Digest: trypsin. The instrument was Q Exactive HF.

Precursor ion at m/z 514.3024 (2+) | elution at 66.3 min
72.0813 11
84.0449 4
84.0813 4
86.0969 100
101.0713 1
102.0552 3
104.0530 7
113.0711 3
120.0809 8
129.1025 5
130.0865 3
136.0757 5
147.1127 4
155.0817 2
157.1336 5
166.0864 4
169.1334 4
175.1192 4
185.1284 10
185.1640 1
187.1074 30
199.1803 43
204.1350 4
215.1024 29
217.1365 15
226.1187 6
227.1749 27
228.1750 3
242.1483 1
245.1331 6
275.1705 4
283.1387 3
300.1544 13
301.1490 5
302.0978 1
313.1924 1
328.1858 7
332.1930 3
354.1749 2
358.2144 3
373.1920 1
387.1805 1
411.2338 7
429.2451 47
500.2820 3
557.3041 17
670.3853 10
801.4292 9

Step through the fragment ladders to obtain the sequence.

The precursor m/z of 514.3024 at charge 2+ translates to a neutral mass of 1026.590 Da.

y series from the C-terminal end, starting value H2O + H+ (19.018):
y1 147.1127: +128.0949 = K
y2 204.1350: +57.0223 = G
y3 275.1705: +71.0355 = A
y4 332.1930: +57.0225 = G
y5 429.2451: +97.0521 = P
y6 500.2820: +71.0369 = A
y7 557.3041: +57.0221 = G
y8 670.3853: +113.0812 = L/I
y9 801.4292: +131.0439 = M
Whole peptide (MH+) minus the last y ion: 226.17 = tentatively L/I + L/I

Take a proton (1.007) as the start and read the b series from the N-terminus:
b2 227.1749: +226.1676 = tentatively L/I + L/I
b3 358.2144: +131.0395 = M

Putting the steps together: <226.1676>MLGAPGAGK. This is not a full sequence. I and L are not distinguished.

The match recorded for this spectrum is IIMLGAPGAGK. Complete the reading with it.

The gap of 226.1676 is II, calculated 226.168.
Peptide mass: 1026.590 Da (calculated).

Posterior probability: 99%
Marked peaks: 86.10 -> L/I immonium | 429.25 -> y5 | 199.18 -> a2 | 187.11 -> y2-NH3 | 227.17 -> b2 | 557.30 -> y7 | 217.14 -> int IM-CO | 670.39 -> y8 | 801.43 -> y9 | 104.05 -> M immonium | 245.13 -> int IM | 226.12 -> int GAP | 129.10 -> y1-H2O | 147.11 -> y1 | 275.17 -> y3 | 204.14 -> y2 | 84.08 -> K-NH3 immonium | 500.28 -> y6 | 283.14 -> int GAPG | 332.19 -> y4 | 358.21 -> b3 | 130.09 -> y1-NH3 | 155.08 -> int PG | 373.19 -> int MLGA | 242.15 -> int LGA